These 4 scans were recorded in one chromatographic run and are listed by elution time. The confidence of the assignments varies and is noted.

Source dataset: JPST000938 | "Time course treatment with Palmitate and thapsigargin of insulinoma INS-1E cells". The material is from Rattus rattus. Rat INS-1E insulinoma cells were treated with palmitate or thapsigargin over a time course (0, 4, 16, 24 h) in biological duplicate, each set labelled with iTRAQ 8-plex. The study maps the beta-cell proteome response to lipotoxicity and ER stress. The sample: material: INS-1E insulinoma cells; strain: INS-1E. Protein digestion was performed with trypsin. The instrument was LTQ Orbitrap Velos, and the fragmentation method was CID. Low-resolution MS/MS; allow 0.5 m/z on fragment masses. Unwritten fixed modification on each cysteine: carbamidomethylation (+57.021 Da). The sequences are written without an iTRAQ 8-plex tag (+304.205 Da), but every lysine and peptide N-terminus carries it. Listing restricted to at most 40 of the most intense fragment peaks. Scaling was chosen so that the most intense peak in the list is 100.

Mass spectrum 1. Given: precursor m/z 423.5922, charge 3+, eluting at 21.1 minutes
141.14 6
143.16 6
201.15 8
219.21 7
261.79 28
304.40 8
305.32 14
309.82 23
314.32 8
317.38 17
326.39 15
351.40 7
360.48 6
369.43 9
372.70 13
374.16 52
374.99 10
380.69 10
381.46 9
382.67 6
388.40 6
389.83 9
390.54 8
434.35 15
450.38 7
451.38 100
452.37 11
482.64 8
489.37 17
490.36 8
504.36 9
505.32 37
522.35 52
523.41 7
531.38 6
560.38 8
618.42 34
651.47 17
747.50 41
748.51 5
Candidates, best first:
1) FPVVFLSR	leaning, 75%
2) something unlisted	doubtful, 25%
Observed mass: 1267.755 Da
Explained peaks:
y(4) 2+	261.79
b(4) 2+	374.16
b(6) 2+ or y(4)-H2O	504.36
y(4)	522.35
y(4) 13C	523.41
b(2)-H2O	531.38
b(4)	747.50
b(4) 13C	748.51

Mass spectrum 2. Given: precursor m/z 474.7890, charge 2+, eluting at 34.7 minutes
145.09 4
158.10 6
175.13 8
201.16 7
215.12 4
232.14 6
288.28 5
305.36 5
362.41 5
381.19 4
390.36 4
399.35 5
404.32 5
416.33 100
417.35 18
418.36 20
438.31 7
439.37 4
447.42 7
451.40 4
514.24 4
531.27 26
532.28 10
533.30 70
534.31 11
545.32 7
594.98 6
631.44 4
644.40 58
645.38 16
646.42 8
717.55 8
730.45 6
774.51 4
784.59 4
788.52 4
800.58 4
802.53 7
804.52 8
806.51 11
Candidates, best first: none found
Observed mass: 947.563 Da

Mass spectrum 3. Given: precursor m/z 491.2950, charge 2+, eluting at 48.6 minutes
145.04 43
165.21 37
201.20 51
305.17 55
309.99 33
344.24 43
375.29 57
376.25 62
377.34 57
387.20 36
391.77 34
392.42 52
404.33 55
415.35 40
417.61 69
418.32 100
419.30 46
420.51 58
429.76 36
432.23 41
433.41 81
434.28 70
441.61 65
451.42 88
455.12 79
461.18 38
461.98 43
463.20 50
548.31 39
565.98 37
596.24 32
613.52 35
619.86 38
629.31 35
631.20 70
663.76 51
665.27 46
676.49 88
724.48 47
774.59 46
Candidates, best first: unidentified
Observed mass: 980.575 Da

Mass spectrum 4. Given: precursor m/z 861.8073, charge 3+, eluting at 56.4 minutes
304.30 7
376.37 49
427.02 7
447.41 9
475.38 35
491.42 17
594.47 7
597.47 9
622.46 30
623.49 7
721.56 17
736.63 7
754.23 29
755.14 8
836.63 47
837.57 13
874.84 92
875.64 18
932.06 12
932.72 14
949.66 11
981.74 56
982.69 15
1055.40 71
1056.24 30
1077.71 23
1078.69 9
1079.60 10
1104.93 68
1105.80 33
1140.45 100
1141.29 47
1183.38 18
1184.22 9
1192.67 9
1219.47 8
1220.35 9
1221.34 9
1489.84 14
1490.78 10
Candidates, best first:
1) FVGLDFLPHLQTWVHNVTR	tentative, 40%
2) something unlisted	tentative, 60%
Observed mass: 2582.400 Da
Explained peaks:
b(8) 2+	597.47
b(4)	721.56
b(5)	836.63
b(5) 13C	837.57
y(14) 2+	874.84
y(15) 2+	932.06
b(16) 2+	1104.93
y(9)	1140.45
y(9) 13C	1141.29